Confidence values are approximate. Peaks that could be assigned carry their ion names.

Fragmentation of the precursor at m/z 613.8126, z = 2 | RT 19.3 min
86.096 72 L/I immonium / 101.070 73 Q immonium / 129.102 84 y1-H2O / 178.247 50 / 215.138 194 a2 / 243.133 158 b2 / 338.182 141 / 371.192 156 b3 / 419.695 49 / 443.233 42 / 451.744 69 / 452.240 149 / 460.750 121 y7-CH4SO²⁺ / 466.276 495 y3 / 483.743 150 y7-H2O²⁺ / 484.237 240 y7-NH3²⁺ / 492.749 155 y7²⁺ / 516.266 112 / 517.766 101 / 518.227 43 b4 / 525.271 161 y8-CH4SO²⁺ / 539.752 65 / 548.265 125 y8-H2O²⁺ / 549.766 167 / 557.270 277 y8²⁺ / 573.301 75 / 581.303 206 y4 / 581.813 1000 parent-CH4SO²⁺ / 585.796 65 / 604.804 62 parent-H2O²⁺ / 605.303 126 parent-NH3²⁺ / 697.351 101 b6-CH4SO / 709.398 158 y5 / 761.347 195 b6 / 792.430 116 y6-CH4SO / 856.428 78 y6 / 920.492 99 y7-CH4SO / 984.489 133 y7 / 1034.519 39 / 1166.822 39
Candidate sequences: {"IEQM[+15.9949]KDYRK": "secure"}
Modified residues: oxidation on M4; Elemental formula: C52H87N15O17S; Error: -1.5 ppm; Observed mass: 1225.611 Da; Stretches of unproven order: Y7-K9

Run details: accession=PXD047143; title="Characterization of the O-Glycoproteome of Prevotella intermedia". Species: Prevotella intermedia ATCC 25611 = DSM 20706. Sample details: strain: ATCC 25611. Proteolytic enzyme: trypsin. Instrument: Orbitrap Fusion Lumos.